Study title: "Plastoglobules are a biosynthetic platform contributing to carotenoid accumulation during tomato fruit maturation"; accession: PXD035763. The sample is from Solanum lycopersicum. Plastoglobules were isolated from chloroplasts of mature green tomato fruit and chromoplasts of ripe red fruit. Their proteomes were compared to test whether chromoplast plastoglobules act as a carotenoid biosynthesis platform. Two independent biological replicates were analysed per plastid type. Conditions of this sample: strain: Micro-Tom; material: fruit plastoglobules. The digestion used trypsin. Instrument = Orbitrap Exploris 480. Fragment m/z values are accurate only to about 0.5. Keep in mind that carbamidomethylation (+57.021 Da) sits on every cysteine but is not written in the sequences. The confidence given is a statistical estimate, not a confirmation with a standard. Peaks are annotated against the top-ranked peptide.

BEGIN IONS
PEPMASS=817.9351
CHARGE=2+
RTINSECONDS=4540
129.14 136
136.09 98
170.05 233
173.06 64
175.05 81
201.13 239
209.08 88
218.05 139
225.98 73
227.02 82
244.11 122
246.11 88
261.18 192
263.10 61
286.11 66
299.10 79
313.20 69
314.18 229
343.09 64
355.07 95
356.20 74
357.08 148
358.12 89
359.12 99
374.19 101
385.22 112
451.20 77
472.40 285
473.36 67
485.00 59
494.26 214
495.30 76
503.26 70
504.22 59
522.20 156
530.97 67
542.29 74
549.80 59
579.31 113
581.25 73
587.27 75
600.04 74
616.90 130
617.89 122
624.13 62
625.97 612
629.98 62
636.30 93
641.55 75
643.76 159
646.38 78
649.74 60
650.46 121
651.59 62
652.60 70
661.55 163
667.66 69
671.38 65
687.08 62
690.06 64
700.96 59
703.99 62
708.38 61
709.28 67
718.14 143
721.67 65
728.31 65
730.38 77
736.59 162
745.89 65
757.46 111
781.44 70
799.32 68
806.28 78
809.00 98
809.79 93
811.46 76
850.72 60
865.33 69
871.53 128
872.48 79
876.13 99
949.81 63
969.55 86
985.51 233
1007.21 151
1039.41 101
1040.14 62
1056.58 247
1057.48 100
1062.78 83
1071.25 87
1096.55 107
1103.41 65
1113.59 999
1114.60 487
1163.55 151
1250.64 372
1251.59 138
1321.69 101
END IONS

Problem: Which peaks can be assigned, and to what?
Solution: 173.06 a2, 175.05 y1, 201.13 b2, 286.11 a3, 314.18 b3, 359.12 y3, 385.22 b4, 472.40 y4, 473.36 y4 M+1, 494.26 a5, 522.20 b5, 579.31 b6, 587.27 y5, 625.97 y12(2+), 650.46 b7, 651.59 b7 M+1, 661.55 y13(2+), 718.14 y14(2+), 757.46 y7, 809.00 prec-18(2+), 871.53 y8, 872.48 y8 M+1, 985.51 y9, 1056.58 y10, 1057.48 y10 M+1, 1096.55 y11-17, 1113.59 y11, 1114.60 y11 M+1, 1163.55 b12, 1250.64 y12, 1251.59 y12 M+1, 1321.69 y13

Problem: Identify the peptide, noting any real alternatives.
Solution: AELAHGANNGLDIALR
Certainty: near certain

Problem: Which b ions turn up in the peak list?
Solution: b2, b3, b4, b5, b6, b7 and b12.

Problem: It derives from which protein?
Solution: Cytosolic ascorbate peroxidase 1 (APX1, Q3I5C4), residues 64 to 79.